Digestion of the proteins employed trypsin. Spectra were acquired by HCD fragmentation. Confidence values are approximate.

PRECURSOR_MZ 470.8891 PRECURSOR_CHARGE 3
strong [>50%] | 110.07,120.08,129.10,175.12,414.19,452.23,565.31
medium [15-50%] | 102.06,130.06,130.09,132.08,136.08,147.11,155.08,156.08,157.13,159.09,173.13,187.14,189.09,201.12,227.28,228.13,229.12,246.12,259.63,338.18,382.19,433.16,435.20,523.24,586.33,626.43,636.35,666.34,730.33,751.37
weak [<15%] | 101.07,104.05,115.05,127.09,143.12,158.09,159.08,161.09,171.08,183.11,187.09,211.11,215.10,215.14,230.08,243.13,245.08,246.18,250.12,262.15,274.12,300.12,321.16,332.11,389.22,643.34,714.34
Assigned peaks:
* 175.12 = y1 +R
* 338.18 = y2 +Y
* 452.23 = y3 +N
* 565.31 = y4 +L
* 636.35 = y5 +A
* 751.37 = y6 +D
* 189.09 = b2 +TS
* 433.16 = b4 +ED
* 158.09 = y1-NH3
* 321.16 = y2-NH3
* 435.20 = y3-NH3
* 171.08 = b2-H2O
* 300.12 = b3-H2O
* 161.09 = a2
* 332.11 = int SED
* 102.06 = immonium E
* 136.08 = immonium Y
Top candidate: TSEDINDALNYR
Confidence: 99%
Modified residues: none; Formula: C58H91N17O24; Monoisotopic mass: 1409.6423 Da; Precursor mass error: +2.3 ppm; Share of listed intensity explained: 33%; Bond coverage: 8 of 11; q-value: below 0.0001